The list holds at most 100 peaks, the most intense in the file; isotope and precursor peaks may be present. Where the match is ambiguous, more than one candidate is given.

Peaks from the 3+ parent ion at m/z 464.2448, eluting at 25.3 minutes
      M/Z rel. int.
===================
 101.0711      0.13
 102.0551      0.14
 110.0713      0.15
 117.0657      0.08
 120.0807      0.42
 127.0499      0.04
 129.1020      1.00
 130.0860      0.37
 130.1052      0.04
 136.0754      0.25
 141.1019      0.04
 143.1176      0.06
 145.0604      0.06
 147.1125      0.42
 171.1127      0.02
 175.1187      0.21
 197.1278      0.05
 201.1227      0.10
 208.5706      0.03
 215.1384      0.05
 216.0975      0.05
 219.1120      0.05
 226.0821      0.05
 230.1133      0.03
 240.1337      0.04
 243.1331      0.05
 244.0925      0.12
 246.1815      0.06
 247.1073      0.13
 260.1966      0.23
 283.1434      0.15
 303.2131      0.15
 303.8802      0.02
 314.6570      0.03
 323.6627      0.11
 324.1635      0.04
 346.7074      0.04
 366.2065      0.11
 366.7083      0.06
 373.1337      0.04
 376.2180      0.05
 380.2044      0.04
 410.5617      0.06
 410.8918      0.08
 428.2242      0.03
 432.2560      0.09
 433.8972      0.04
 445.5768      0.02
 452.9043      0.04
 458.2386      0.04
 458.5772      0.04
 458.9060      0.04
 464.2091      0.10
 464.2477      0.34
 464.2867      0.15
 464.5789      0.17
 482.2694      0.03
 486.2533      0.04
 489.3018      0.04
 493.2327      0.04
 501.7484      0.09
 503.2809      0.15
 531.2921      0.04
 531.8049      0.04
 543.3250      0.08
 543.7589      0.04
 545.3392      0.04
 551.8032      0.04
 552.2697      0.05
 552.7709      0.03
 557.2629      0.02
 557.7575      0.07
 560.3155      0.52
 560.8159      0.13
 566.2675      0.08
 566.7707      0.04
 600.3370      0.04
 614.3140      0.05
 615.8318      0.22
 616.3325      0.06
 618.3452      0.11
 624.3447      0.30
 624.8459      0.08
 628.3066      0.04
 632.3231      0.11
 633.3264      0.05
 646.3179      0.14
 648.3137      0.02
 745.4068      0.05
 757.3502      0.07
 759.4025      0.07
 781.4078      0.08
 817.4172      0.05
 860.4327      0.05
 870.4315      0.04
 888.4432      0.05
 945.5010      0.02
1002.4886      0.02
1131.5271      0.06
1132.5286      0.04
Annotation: y1 at 147.1125, y2 at 260.1966, y4 at 503.2809, y5 at 632.3231, y6 at 745.4068, y7 at 860.4327, b4 at 531.2921, b5 at 646.3179, b5++ at 323.6627, b6 at 759.4025, b6++ at 380.2044, b7 at 888.4432, b8 at 1002.4886, b8++ at 501.7484, b9 at 1131.5271, b9++ at 566.2675, y1-H2O at 129.1020, y1-NH3 at 130.0860, y4-NH3 at 486.2533, y5-H2O at 614.3140, b5-H2O at 628.3066, b5-H2O++ at 314.6570, b7-H2O at 870.4315, b8-NH3++ at 493.2327, b9-H2O++ at 557.2629, b9-NH3++ at 557.7575, a2 at 247.1073, prec-H2O+++ at 458.2386, prec+++ at 464.2477, internal ENE at 373.1337, Q immonium at 101.0711, E immonium at 102.0551, Y immonium at 136.0754, y1-H2O isotope at 130.1052, b5++ isotope at 324.1635, prec-H2O+++ isotope at 458.5772, prec+++ isotope at 464.5789, b9++ isotope at 566.7707, y5 isotope at 633.3264, b9 isotope at 1132.5286
Possible sequences:
  [Gln->pyro-Glu]-QYKKDLENEIK 99%
PTMs: cyclisation to pyroglutamate on the N-terminus | Molecular formula: C62H99N15O21 | Monoisotopic mass: 1389.7140 Da | Precursor mass error: -1.0 ppm | Matched intensity: 49% | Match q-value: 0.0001 | Protein match: Nebulette (NEBL, O76041) | Location: 522-532 | Species: Homo sapiens | Observed mass: 1389.713 Da | Residues whose order the peaks leave open: Q1-K4

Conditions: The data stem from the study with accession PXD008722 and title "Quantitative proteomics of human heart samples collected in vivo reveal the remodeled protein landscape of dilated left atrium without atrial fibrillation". The sample was prepared from Homo sapiens. The sample: material: right atrium biopsy; clinical group: mitral valve regurgitation; fraction: 3. The proteins underwent trypsin digestion. Instrument: Q Exactive, HCD.